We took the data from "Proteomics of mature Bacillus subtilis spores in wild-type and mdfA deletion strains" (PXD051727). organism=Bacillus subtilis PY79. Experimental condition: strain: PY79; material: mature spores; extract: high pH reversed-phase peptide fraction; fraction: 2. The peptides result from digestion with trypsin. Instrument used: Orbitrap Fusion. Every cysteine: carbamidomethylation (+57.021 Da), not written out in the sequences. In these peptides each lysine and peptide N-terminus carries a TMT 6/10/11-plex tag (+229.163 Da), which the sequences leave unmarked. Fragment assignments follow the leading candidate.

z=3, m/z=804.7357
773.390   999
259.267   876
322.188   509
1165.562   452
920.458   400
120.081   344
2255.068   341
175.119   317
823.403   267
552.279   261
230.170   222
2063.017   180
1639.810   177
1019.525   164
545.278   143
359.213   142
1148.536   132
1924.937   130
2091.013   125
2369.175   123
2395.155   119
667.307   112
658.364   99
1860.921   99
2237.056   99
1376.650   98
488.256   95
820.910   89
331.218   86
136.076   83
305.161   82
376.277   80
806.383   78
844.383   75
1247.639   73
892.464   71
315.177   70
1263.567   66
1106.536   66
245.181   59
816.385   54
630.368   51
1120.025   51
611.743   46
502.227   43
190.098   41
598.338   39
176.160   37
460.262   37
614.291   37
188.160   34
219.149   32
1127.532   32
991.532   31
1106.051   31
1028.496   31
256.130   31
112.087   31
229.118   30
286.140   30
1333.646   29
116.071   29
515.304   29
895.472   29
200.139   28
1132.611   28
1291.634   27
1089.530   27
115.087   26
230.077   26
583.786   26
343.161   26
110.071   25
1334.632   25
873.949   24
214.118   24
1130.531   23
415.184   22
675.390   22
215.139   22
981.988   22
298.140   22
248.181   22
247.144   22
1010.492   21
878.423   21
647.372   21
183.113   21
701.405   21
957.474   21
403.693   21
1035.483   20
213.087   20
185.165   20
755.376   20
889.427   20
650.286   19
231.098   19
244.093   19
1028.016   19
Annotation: immonium R-NH3 = 112.087; immonium F = 120.081; y1+ = 175.119; int(TE-H2O) = 213.087; int(FV-CO) = 219.149; int(LD) = 229.118; int(DN) = 230.077; intact tag = 230.170; int(TE) = 231.098; int(FV) = 247.144; int(GLD) = 286.140; y2-NH3+ = 305.161; y2+ = 322.188; a1+ = 331.218; int(LDN) = 343.161; b1+ = 359.213; y6-NH3++ = 403.693; int(EGLD) = 415.184; a2+ = 460.262; b2+ = 488.256; int(RDTE) = 502.227; b3+ = 545.278; y4+ = 552.279; a4+ = 630.368; b4+ = 658.364; y5+ = 667.307; b5-H2O+ = 755.376; b5+ = 773.390; y6-NH3+ = 806.383; y6+ = 823.403; a6+ = 892.464; b6+ = 920.458; a7+ = 991.532; b7+ = 1019.525; b8+ = 1132.611; y9-NH3+ = 1148.536; y9+ = 1165.562; b9+ = 1247.639; y10-NH3+ = 1263.567; y11-NH3+ = 1376.650; y13+ = 1639.810; b14+ = 1860.921; y16+ = 1924.937; a16+ = 2063.017; b16+ = 2091.013
Putative IDs:
1. EEGLDFVLDNLDRDTEFR, 99%
Elemental formula: C102[13C]4H163N26[15N]O37 | Calculated monoisotopic mass: 2411.1808 Da | Precursor error: +1.9 ppm | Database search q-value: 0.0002 | Taxon: Bacillus subtilis